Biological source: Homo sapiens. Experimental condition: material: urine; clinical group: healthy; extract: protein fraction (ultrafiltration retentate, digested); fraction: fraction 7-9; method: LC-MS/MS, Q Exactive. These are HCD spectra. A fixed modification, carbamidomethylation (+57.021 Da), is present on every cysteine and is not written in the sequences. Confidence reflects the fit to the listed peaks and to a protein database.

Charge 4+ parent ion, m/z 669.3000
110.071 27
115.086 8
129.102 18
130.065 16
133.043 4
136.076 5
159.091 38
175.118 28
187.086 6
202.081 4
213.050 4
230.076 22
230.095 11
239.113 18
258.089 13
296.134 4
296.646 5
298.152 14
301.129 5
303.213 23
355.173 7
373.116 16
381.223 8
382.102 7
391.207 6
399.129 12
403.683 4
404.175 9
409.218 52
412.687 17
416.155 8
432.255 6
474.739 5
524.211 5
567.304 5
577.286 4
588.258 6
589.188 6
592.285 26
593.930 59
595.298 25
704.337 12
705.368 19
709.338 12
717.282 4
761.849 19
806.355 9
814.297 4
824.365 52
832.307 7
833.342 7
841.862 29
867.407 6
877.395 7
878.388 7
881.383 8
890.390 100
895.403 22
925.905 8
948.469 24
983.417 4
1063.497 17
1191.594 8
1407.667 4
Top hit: HTGLWNDAPCDSEKDGWICEKR, 0.99
Calculated monoisotopic mass: 2673.1700 Da
Explained peaks: y1 +R 175.118, y2 +K 303.213, y3 +E 432.255, y4 +C 592.285, y4^2 296.646, y5 +I 705.368, y7 +GW 948.469, y7^2 474.739, y8 +D 1063.497, y9 +K 1191.594, y11 +SE 1407.667, y11^2 704.337, y12^2 +D 761.849, y13^2 +C 841.862, y14^2 +P 890.390, y14^3 593.930, y15^2 +A 925.905, y16^2 +D 983.417, b2 +HT 239.113, b3 +G 296.134, b4 +L 409.218, b5 +W 595.298, b5^2 298.152, b6 +N 709.338, b6^2 355.173, b7 +D 824.365, b7^2 412.687, b8 +A 895.403, y14-H2O^2 881.383, b4-H2O 391.207, b5-H2O 577.286, b7-H2O^2 403.683, b7-NH3^2 404.175, b8-H2O 877.395, a4 381.223, a5 567.304, a8 867.407, internal ND-CO 202.081, internal ND 230.076, internal PC-CO 230.095, internal PC 258.089, internal WN 301.129, internal PCD 373.116, internal WND 416.155, internal PCDSE 589.188, internal PCDSEK 717.282, immonium H 110.071, immonium C(cam) 133.043, immonium W 159.091